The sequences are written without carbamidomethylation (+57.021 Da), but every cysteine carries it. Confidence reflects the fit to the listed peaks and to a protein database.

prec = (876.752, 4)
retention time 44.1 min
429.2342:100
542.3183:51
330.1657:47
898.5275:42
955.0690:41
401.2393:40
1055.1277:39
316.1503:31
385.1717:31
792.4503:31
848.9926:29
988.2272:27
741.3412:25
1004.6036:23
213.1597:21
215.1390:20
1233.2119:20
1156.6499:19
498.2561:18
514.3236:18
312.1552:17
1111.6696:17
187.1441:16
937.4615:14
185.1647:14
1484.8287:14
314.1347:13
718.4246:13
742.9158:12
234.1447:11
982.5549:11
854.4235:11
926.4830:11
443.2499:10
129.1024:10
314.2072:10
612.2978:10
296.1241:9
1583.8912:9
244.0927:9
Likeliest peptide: ITDVIPSEAINELTVLVLVNTIYFKGLWKSK
Confidence in the match: 99%
Formula: C165H267N37O46 | Calculated monoisotopic mass: 3502.9691 Da | Protein's organism: Homo sapiens | Order not fixed by the main ion series: I1-T2, P6-A9, N11-E12, N20-I22, Y23-K25, G26-K29, S30-K31
What each peak is: 234.1447 -> y2 +SK, 718.4246 -> y6, 1156.6499 -> y9 +YFK, 1484.8287 -> y12 +NTI, 742.9158 -> y12(2+), 1583.8912 -> y13 +V, 792.4503 -> y13(2+), 848.9926 -> y14(2+) +L, 898.5275 -> y15(2+) +V, 955.0690 -> y16(2+) +L, 1004.6036 -> y17(2+) +V, 1055.1277 -> y18(2+) +T, 1111.6696 -> y19(2+) +L, 1233.2119 -> y21(2+) +NE, 988.2272 -> y26(3+), 215.1390 -> b2 +IT, 330.1657 -> b3 +D, 429.2342 -> b4 +V, 542.3183 -> b5 +I, 926.4830 -> b9, 129.1024 -> y1-18, 312.1552 -> b3-18, 187.1441 -> a2, 401.2393 -> a4, 514.3236 -> a5, 185.1647 -> int. VI-28, 213.1597 -> int. VI, 244.0927 -> int. NE, 296.1241 -> int. PSE-18, 314.1347 -> int. PSE, 314.2072 -> int. LTV, 316.1503 -> int. TDV, 385.1717 -> int. PSEA, 443.2499 -> int. ELTV, 498.2561 -> int. PSEAI, 612.2978 -> int. PSEAIN

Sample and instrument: Taxonomy: Homo sapiens. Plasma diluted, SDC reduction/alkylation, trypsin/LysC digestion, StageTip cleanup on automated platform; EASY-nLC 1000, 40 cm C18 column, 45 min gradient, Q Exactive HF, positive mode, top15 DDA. The sample: material: blood plasma; clinical group: obesity; extract: undepleted plasma digest. The digesting enzyme was trypsin. Ion dissociation was performed by HCD.